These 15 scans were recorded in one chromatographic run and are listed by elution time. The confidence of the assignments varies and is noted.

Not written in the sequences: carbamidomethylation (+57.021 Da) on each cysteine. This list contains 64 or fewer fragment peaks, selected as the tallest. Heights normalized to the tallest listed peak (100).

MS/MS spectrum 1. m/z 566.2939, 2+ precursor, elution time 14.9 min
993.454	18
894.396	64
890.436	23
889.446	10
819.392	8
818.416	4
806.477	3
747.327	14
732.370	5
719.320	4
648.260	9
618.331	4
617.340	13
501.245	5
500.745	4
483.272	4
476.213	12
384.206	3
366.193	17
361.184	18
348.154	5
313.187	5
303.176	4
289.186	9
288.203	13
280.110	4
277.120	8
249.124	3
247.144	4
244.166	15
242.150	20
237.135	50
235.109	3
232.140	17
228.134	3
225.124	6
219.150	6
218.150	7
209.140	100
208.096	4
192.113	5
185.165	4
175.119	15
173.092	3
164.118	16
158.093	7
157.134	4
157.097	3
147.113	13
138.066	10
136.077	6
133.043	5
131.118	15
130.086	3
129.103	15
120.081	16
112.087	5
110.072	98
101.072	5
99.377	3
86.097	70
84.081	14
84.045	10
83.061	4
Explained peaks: {"84.05": "Q-NH3 immonium", "86.10": "L/I immonium", "101.07": "Q immonium", "112.09": "R-NH3 immonium", "158.09": "y1-NH3", "175.12": "y1", "225.12": "b2-NH3", "232.14": "y2", "242.15": "b2", "303.18": "y3", "313.19": "b3", "500.75": "y10-H2O²⁺", "501.25": "y10-NH3²⁺", "617.34": "y6", "732.37": "y7", "819.39": "y8", "890.44": "y9"}
Possible sequences:
1) IQASN[Deamidated]SLNAGR, 95%
Modified residues: deamidation on N5
Precursor mass error: +4.6 ppm

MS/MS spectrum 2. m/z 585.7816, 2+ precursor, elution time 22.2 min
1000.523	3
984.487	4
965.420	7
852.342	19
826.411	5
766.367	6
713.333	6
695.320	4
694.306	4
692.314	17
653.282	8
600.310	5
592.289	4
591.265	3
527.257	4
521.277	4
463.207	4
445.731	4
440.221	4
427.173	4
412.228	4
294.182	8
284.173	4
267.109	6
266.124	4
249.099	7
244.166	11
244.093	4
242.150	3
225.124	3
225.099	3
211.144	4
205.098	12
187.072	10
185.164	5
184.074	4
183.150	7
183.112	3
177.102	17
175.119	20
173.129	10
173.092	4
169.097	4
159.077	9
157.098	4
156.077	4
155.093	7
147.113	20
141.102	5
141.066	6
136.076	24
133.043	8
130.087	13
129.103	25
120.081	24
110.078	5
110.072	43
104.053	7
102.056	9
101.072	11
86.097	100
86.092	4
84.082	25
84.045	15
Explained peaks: {"84.05": "E-H2O immonium", "84.08": "K-NH3 immonium", "86.10": "L/I immonium", "101.07": "Q immonium", "102.06": "E immonium", "110.07": "H immonium", "129.10": "y1-H2O", "130.09": "y1-NH3", "147.11": "y1", "159.08": "a2", "187.07": "b2", "244.09": "b3", "284.17": "y2", "412.23": "y3", "440.22": "b5-H2O", "527.26": "y4", "695.32": "y5-H2O", "713.33": "y5", "826.41": "y6", "984.49": "y8"}
Possible sequences:
1) GEGTIWDQHK, 99%
Modified residues: none
Precursor mass error: +1.8 ppm

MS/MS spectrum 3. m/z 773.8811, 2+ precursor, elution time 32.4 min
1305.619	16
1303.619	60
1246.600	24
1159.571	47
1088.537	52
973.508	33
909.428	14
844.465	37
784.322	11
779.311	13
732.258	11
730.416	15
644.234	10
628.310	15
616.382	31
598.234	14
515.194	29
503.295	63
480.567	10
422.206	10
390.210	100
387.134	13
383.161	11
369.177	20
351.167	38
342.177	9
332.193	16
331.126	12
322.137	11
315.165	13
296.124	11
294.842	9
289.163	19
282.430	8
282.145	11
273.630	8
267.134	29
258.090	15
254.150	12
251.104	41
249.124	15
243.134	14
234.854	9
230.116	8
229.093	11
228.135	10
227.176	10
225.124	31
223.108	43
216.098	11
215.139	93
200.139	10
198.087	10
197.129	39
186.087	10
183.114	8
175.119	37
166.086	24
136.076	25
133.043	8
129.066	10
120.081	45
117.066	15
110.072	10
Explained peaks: {"175.12": "y1", "198.09": "internal TN-H2O", "200.14": "internal NL-CO", "215.14": "a2", "216.10": "internal TN", "225.12": "b2-H2O", "227.18": "internal LI", "228.14": "internal NL", "229.09": "internal NN", "243.13": "b2", "282.15": "b3-H2O", "289.16": "y2", "331.13": "internal GSAD", "342.18": "internal NNL", "369.18": "b4-H2O", "390.21": "y3", "503.30": "y4", "616.38": "y5", "730.42": "y6", "844.47": "y7", "973.51": "y8", "1088.54": "y9", "1159.57": "y10", "1246.60": "y11", "1303.62": "y12"}
Possible sequences:
1) EIGSADENNLITNR as its M+1 isotope, 99%
Modified residues: none

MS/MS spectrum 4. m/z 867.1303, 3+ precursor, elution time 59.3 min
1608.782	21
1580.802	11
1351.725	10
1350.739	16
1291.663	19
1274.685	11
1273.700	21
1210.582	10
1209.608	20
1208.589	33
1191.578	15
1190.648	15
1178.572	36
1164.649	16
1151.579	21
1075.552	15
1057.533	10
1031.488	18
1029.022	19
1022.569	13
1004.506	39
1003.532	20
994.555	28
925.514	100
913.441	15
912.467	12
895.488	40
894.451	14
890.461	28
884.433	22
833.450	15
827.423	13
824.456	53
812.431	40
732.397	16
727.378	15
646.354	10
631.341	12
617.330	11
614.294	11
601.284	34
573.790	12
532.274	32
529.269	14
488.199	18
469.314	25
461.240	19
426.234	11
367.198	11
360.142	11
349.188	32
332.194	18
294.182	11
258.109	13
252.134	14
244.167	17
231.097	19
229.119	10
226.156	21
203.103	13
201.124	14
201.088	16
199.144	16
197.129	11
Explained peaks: {"199.14": "b2", "332.19": "y3", "367.20": "internal PPAT", "426.23": "internal PATVG", "461.24": "y4", "532.27": "y5", "631.34": "y6", "646.35": "b12²⁺", "732.40": "y7", "812.43": "b7", "833.45": "y8", "890.46": "y9", "925.51": "b8", "1004.51": "y10", "1022.57": "b9", "1151.58": "y11", "1190.65": "b11", "1191.58": "y12-NH3", "1208.59": "y12", "1273.70": "b12-H2O"}
Possible sequences:
1) VVITFHDLPPATVGFNGTTVAEANK as its M+1 isotope, 99%
Modified residues: none

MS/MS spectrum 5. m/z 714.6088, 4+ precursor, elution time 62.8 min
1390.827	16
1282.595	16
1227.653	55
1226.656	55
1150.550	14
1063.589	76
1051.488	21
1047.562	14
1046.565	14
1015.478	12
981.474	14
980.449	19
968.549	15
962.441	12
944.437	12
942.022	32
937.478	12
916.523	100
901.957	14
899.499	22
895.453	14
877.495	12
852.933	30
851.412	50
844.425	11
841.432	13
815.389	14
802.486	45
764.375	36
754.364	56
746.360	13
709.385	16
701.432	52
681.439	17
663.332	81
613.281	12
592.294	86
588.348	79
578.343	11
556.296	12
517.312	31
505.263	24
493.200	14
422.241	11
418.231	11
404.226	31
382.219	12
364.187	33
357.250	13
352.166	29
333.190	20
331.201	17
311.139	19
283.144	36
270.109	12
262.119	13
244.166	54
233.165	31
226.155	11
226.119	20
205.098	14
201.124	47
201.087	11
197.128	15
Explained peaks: {"205.10": "b2", "226.16": "y2-H2O", "244.17": "y2", "331.20": "y3", "352.17": "b3", "382.22": "internal RPQ", "418.23": "y4", "422.24": "internal PQPV", "505.26": "y5", "592.29": "y6", "613.28": "b5", "663.33": "y7", "746.36": "y8-H2O", "754.36": "b12²⁺", "764.38": "y8", "851.41": "y9", "901.96": "b15²⁺", "937.48": "b16²⁺", "962.44": "y10-H2O", "980.45": "y10", "1051.49": "y11", "1150.55": "y12", "1282.60": "b10"}
Possible sequences:
1) FGFFNWNNVRPQPVVAESTASSSSPK as its M+2 isotope, 99%
Modified residues: none

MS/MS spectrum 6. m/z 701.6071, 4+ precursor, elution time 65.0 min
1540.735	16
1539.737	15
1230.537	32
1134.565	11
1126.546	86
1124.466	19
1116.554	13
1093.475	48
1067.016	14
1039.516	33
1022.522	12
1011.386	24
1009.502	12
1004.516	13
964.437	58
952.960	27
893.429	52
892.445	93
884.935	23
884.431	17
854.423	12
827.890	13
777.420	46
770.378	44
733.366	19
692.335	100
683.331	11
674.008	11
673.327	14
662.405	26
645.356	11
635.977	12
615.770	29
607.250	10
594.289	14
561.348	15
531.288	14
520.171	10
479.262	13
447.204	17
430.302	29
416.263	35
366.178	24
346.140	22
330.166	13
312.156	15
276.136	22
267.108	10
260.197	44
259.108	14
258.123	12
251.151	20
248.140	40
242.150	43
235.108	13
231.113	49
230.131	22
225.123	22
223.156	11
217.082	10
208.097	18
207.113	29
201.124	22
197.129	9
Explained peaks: {"225.12": "b2-NH3", "242.15": "b2", "312.16": "internal DPV", "330.17": "internal ESL", "366.18": "internal DIH", "416.26": "y3", "447.20": "y7²⁺", "479.26": "internal DIHL", "531.29": "y4", "607.25": "y10-NH3²⁺", "615.77": "y10²⁺", "673.33": "y17³⁺", "733.37": "y6", "770.38": "y13²⁺", "827.89": "y14²⁺", "854.42": "y22³⁺", "884.43": "y15²⁺", "884.94": "y15²⁺+i", "952.96": "y16²⁺", "964.44": "y8", "1009.50": "y17²⁺", "1067.02": "y18²⁺", "1093.48": "y9", "1116.55": "y19²⁺", "1230.54": "y10", "1539.74": "y13", "1540.74": "y13+i"}
Possible sequences:
1) LQESLVDIHLDPVLHEACAMDIQR as its M+1 isotope, 99%
Modified residues: only the fixed ones

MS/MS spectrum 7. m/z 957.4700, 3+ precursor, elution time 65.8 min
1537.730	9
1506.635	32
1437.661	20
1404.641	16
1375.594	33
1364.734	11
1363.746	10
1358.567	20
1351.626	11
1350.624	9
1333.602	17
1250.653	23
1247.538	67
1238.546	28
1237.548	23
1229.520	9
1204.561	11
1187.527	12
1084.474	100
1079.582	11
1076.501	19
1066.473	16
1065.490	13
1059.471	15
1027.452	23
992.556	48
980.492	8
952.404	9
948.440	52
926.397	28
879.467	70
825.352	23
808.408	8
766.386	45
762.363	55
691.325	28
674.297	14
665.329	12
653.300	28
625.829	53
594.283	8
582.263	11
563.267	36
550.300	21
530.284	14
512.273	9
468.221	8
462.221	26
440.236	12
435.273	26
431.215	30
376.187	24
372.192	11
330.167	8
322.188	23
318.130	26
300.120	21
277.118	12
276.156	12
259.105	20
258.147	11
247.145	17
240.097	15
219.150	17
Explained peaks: {"259.11": "internal SNG", "376.19": "internal DFL", "435.27": "y3", "440.24": "b9²⁺", "468.22": "b5", "550.30": "y4", "582.26": "b6", "625.83": "b13²⁺", "653.30": "b7", "665.33": "y5", "766.39": "b8", "825.35": "y6", "879.47": "b9", "926.40": "y7", "992.56": "b10", "1027.45": "y8", "1066.47": "y9-H2O", "1079.58": "b11", "1084.47": "y9", "1229.52": "y10-H2O", "1247.54": "y10", "1250.65": "b13", "1358.57": "y11-NH3", "1363.75": "b14", "1375.59": "y11", "1506.64": "y12"}
Possible sequences:
1) TASAHNALLISNGLMQYGTTCDDFLR as its M+1 isotope, 90%
Modified residues: only the fixed ones

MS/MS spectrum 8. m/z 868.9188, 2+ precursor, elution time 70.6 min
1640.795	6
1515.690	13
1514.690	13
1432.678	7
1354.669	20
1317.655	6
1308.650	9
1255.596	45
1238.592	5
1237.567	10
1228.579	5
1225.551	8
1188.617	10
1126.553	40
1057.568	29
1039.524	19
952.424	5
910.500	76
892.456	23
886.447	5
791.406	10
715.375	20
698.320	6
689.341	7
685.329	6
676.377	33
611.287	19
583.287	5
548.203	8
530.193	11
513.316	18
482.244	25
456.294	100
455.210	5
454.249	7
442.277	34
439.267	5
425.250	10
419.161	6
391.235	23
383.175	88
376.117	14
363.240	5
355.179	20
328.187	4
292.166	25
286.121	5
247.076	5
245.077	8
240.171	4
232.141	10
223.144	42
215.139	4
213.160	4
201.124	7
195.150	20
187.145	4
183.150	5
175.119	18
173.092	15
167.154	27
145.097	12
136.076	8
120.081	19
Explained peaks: {"120.08": "F immonium", "145.10": "a2", "173.09": "b2", "175.12": "y1", "286.12": "b3-H2O", "376.12": "internal MDE", "419.16": "b4", "439.27": "y4-NH3", "456.29": "y4", "530.19": "b5-H2O", "548.20": "b5", "910.50": "y8", "1057.57": "y9", "1188.62": "y10", "1317.66": "y11", "1432.68": "y12"}
Possible sequences:
1) TAMDEMFPELDPAIR as its M+1 isotope, 90%
Modified residues: none

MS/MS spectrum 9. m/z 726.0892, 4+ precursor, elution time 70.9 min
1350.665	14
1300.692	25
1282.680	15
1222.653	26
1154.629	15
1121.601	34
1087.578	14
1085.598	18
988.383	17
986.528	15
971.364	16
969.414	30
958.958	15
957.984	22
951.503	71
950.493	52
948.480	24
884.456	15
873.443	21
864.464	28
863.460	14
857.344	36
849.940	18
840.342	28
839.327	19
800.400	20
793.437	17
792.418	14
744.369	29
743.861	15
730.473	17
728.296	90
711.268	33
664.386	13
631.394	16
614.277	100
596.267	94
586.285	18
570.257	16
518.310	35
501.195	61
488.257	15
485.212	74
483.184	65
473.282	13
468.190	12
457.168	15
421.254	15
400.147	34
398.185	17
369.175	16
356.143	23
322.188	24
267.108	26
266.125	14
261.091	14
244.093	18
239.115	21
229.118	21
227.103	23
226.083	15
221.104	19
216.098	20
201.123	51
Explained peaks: {"216.10": "internal SQ", "221.10": "internal HT-H2O", "226.08": "internal EN-H2O", "227.10": "internal PE", "239.12": "internal HT", "244.09": "internal EN", "261.09": "internal ME", "266.13": "y2-H2O", "267.11": "y2-NH3", "322.19": "internal LAH", "356.14": "y6-NH3²⁺", "398.19": "y3", "400.15": "b3", "421.25": "internal VLAH", "468.19": "y4-NH3", "483.18": "b4-H2O", "485.21": "y4", "501.20": "b4", "518.31": "internal PVLAH", "586.29": "a5", "596.27": "b5-H2O", "614.28": "b5", "631.39": "internal PVLAHI", "711.27": "y6-NH3", "728.30": "y6", "743.86": "b13²⁺", "800.40": "b14²⁺", "839.33": "y7-H2O", "849.94": "b15²⁺", "857.34": "y7", "884.46": "b16-H2O²⁺", "948.48": "b17-H2O²⁺", "969.41": "b8", "971.36": "y8-NH3", "988.38": "y8"}
Possible sequences:
1) MMHTIPEEPVLAHIVSQMENESNQH, 99%
Modified residues: none
Precursor mass error: +0.7 ppm

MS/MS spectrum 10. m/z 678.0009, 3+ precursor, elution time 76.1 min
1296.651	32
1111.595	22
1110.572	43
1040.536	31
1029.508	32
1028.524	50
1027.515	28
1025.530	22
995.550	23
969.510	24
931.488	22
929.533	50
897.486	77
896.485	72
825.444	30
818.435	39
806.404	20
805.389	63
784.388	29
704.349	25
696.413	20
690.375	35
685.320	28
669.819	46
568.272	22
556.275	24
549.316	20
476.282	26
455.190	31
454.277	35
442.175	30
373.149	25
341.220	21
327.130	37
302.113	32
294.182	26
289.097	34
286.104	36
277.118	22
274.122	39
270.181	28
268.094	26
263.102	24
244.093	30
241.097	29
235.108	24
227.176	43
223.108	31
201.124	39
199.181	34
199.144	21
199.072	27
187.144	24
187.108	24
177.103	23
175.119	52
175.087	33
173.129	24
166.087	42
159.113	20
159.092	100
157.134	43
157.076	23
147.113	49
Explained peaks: {"147.11": "y1", "159.09": "W immonium", "159.11": "y3²⁺", "274.12": "b2", "454.28": "y4", "806.40": "y13-H2O²⁺", "825.44": "y7", "896.49": "y8", "897.49": "y8+i", "995.55": "y9", "1110.57": "y10", "1296.65": "y11"}
Possible sequences:
1) LCQFWWDVAELEHGIK as its M+1 isotope, 99%
Modified residues: only the fixed ones

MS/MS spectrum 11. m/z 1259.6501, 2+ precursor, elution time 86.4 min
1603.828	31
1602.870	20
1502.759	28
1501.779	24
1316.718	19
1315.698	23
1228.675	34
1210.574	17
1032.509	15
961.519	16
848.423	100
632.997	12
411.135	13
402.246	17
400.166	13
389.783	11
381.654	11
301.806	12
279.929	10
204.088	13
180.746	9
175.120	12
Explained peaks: {"175.12": "y1", "402.25": "y3", "848.42": "y7", "961.52": "y8", "1228.68": "y11", "1315.70": "y12", "1501.78": "y13"}
Possible sequences:
1) VSLCGLDGLTWSPVAIPSFDNIR as its M+1 isotope, 90%
Modified residues: only the fixed ones

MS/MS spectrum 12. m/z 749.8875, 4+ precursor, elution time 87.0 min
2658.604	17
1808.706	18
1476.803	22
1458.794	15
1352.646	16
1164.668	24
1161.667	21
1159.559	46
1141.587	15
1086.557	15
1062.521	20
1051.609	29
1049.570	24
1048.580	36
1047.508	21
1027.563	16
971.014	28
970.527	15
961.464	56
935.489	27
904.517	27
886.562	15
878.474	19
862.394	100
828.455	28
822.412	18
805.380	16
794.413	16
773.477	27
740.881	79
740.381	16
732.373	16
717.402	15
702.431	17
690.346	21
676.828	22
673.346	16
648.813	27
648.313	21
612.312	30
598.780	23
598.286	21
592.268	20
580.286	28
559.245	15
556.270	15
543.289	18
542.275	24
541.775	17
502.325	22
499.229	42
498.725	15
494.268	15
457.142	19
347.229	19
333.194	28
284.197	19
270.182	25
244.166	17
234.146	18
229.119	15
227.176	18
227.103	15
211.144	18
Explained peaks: {"227.18": "b2", "284.20": "internal GIL", "333.19": "y2", "559.25": "y4-H2O", "580.29": "y10²⁺", "690.35": "y5", "805.38": "y6", "862.39": "y7", "878.47": "b8", "935.49": "b9", "961.46": "y8", "1048.58": "b10", "1062.52": "y9", "1159.56": "y10", "1161.67": "b11", "1458.79": "b14-H2O", "1476.80": "b14"}
Possible sequences:
1) LLDNVSVHGILLDSIMDPTVGDLDEWK as its M+2 isotope, 99%
Modified residues: none

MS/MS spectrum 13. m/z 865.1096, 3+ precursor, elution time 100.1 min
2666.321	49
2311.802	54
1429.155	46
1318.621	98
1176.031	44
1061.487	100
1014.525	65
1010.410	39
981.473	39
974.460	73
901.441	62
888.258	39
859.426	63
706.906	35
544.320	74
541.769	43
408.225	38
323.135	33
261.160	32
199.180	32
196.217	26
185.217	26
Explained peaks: {"261.16": "internal IF", "323.14": "b3-H2O", "544.32": "y4", "859.43": "y7", "901.44": "b8", "974.46": "y8", "1014.53": "b9", "1061.49": "y9", "1318.62": "y12"}
Possible sequences:
1) EPNINSFVIFIGSLSDEADQLQR as its M+1 isotope, 90%
Modified residues: none

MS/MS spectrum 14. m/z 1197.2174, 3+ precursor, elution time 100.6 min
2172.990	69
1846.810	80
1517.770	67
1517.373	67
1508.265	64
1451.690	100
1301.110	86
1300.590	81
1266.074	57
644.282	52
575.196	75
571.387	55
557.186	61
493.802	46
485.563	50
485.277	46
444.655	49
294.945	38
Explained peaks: {"485.28": "y5-H2O", "557.19": "b5-H2O", "575.20": "b5", "1300.59": "y24²⁺", "1517.77": "y14"}
Possible sequences:
1) ENSDEITSLDEVMDAVGEHLQASVENLCEVGAK as its M+1 isotope, 55%

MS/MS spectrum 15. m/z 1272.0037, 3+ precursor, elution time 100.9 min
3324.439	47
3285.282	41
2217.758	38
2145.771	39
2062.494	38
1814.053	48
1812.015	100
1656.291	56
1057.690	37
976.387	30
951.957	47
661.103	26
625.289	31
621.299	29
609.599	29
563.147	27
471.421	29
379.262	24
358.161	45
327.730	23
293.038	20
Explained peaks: {"621.30": "b5", "951.96": "b17²⁺", "1812.02": "y17"}
Possible sequences:
1) VPFNYINEDGTTTALEHVPVEILLSEITGPAAFVR as its M+1 isotope, 55%

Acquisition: Protease used: trypsin. Precursors were fragmented using HCD.